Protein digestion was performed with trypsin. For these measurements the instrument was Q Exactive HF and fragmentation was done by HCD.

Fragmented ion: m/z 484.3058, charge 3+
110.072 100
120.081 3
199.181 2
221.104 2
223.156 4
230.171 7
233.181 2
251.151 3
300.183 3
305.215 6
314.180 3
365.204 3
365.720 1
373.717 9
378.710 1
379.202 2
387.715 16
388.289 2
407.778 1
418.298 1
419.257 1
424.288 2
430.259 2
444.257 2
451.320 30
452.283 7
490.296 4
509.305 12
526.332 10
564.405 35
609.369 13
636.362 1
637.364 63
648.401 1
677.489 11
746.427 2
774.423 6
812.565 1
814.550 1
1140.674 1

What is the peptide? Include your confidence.
(+304.21)-FGQHLIK(+304.21)
Assignment confidence: 90%
Competing matches: nothing close

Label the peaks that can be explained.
{"H immonium": 110.072, "F immonium": 120.081, "int HL-CO": 223.156, "int HL": 251.151, "tag ion": 305.215, "b4-H2O++": 378.710, "b4-NH3++": 379.202, "b4++": 387.715, "y4++": 407.778, "a1": 424.288, "b5++": 444.257, "y1": 451.320, "b1": 452.283, "b2": 509.305, "y2": 564.405, "a3": 609.369, "b3": 637.364, "y3": 677.489, "a4": 746.427, "b4": 774.423, "y4": 814.550}

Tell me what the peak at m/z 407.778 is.
m/z 407.778 is identified as y4++, representing the last 4 residues (HLIK), charge 2+.

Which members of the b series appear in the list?
b1, b2, b3, b4 and b5.